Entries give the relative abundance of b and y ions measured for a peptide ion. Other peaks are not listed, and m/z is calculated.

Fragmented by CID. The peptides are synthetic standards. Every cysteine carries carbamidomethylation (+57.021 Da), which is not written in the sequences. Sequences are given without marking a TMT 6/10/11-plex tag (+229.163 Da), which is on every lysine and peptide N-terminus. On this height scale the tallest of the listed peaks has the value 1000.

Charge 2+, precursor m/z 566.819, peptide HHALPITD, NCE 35
235.092 / 40 y2
344.708 / 100 b4^2+
367.229 / 40 b1
393.235 / 90 b5^2+
445.229 / 580 y4
449.777 / 320 b6^2+
500.301 / 160 b7^2+
504.288 / 60 b2
575.325 / 100 b3
688.409 / 1000 b4
766.409 / 20 y7
898.546 / 30 b6

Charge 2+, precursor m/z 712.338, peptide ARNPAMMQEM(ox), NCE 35
554.195 / 71 y4
565.294 / 357 b8^2+
571.351 / 143 b3
629.815 / 1000 b9^2+
739.441 / 71 b5
853.325 / 143 y7
870.482 / 143 b6
1001.522 / 143 b7
1129.581 / 143 b8

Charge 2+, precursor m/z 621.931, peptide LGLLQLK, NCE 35
343.254 / 390 b1
376.276 / 590 y1
400.276 / 420 b2
489.360 / 500 y2
513.360 / 880 b3
617.418 / 10 y3
626.444 / 140 b4
730.502 / 800 y4
754.502 / 580 b5
843.586 / 200 y5
867.586 / 330 b6
900.608 / 1000 y6

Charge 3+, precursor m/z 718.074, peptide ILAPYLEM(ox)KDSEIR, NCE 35
288.203 / 500 y2
504.278 / 500 y4
527.375 / 333 b3
813.424 / 167 y11^2+
824.973 / 500 b10^2+
900.576 / 500 b6
905.485 / 333 y13^2+
933.010 / 1000 b12^2+
989.552 / 333 b13^2+

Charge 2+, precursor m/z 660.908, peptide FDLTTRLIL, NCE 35
245.186 / 20 y2
377.239 / 110 b1
415.279 / 10 y7^2+
482.277 / 570 b6^2+
492.266 / 1000 b2
514.371 / 30 y4
538.819 / 680 b7^2+
595.361 / 670 b8^2+
605.350 / 730 b3
615.419 / 70 y5
706.397 / 210 b4
716.466 / 150 y6
807.445 / 70 b5
829.551 / 920 y7
944.578 / 220 y8
963.546 / 10 b6
1076.630 / 30 b7
1189.714 / 10 b8

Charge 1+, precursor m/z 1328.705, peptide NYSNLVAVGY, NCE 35
507.276 / 30 b2
594.308 / 30 b3
708.351 / 180 b4
821.435 / 370 b5
920.504 / 650 b6
991.541 / 800 b7
1090.609 / 1000 b8
1147.631 / 240 b9

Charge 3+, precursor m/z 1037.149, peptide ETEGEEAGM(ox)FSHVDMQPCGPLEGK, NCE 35
359.213 / 65 b1
376.276 / 113 y1
433.297 / 129 y2
460.260 / 32 b2
495.268 / 16 y7^2+
543.794 / 65 y8^2+
562.340 / 81 y3
589.303 / 81 b3
607.824 / 48 y9^2+
646.325 / 97 b4
673.344 / 48 y10^2+
675.424 / 65 y4
730.857 / 48 y11^2+
772.477 / 177 y5
775.367 / 210 b5
780.392 / 65 y12^2+
825.369 / 226 b13^2+
829.498 / 194 y6
848.921 / 129 y13^2+
882.883 / 306 b14^2+
892.437 / 48 y14^2+
904.410 / 194 b6
948.403 / 355 b15^2+
965.971 / 48 y15^2+
975.447 / 242 b7
989.529 / 145 y7
1012.432 / 581 b16^2+
1060.959 / 32 b17^2+
1068.000 / 32 y17^2+
1086.582 / 1000 y8
1103.518 / 48 y18^2+
1140.974 / 97 b18^2+
1168.040 / 48 y19^2+
1169.485 / 81 b19^2+
1179.504 / 65 b9
1214.640 / 81 y9
1218.011 / 32 b20^2+
1232.561 / 48 y20^2+
1261.072 / 81 y21^2+
1274.553 / 65 b21^2+
1325.593 / 48 y22^2+
1326.572 / 81 b10
1339.074 / 48 b22^2+
1345.681 / 129 y10
1367.585 / 48 b23^2+
1376.117 / 32 y23^2+
1413.604 / 65 b11
1460.708 / 161 y11
1550.663 / 32 b12
1559.776 / 65 y12
1696.835 / 16 y13

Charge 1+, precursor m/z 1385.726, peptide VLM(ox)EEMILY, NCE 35
442.323 / 20 b2
589.358 / 20 b3
718.401 / 40 b4
847.443 / 150 b5
978.484 / 410 b6
1091.568 / 950 b7
1204.652 / 1000 b8

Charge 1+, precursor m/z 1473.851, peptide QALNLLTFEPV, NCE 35
429.266 / 20 b2
542.350 / 40 b3
656.393 / 130 b4
769.477 / 200 b5
882.561 / 250 b6
983.609 / 180 b7
1130.677 / 120 b8
1259.720 / 1000 b9
1356.772 / 60 b10

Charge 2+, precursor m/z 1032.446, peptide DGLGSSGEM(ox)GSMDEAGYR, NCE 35
345.197 / 400 b1
466.241 / 400 y4
595.283 / 1000 y5
932.452 / 600 b8
985.404 / 200 y9
1405.536 / 600 y13
1469.609 / 600 b13
1719.695 / 400 y17